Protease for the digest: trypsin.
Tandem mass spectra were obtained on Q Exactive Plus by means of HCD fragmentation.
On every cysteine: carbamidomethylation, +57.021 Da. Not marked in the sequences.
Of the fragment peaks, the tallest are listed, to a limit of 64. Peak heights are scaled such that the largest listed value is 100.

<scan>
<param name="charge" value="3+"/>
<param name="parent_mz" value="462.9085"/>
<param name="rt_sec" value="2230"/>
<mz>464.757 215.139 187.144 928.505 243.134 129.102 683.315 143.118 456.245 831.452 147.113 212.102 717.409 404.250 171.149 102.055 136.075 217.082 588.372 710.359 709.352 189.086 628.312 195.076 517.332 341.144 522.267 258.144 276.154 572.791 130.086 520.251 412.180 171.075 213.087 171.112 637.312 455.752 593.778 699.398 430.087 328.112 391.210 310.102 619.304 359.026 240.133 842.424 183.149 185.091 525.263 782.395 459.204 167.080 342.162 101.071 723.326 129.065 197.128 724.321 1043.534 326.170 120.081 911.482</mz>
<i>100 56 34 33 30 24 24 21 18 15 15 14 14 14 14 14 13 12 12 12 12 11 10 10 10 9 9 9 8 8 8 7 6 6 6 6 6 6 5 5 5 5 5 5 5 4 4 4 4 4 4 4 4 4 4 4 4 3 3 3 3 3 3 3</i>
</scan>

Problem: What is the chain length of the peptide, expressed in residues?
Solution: A total of 12 residues.

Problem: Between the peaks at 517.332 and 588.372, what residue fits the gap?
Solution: The gap equals 71.040 and corresponds to alanine (A), which has a residue mass of 71.037.

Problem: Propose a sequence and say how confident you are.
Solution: IETDPNEALKEK, confident, 99%

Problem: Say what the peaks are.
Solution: imm E (102.055); y1-18 (129.102); y1-17 (130.086); y1 (147.113); int DP-28 (185.091); int TD-28 (189.086); int PN (212.102); int DP (213.087); a2 (215.139); int TD (217.082); b2 (243.134); y2-18 (258.144); y2 (276.154); b3-18 (326.170); int PNE (341.144); y3 (404.250); int PNEA (412.180); y8-18(2+) (455.752); y8-17(2+) (456.245); b4 (459.204); y8(2+) (464.757); y4 (517.332); y9(2+) (522.267); int PNEAL (525.263); y10(2+) (572.791); y5 (588.372); y11-18(2+) (628.312); y11(2+) (637.312); y6-18 (699.398); y6 (717.409); y7 (831.452); y8-17 (911.482); y8 (928.505); y9 (1043.534)

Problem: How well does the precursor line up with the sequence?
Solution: Calculated m/z: 462.9086; error: -0.1 ppm.

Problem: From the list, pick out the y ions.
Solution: y1, y2, y3, y4, y5, y6, y7, y8, y9, y10 and y11.

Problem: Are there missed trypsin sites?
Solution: Number missed: 1, directly after K10.

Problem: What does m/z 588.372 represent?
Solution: At m/z 588.372: y5, corresponding to the last 5 residues (ALKEK), charge 1+.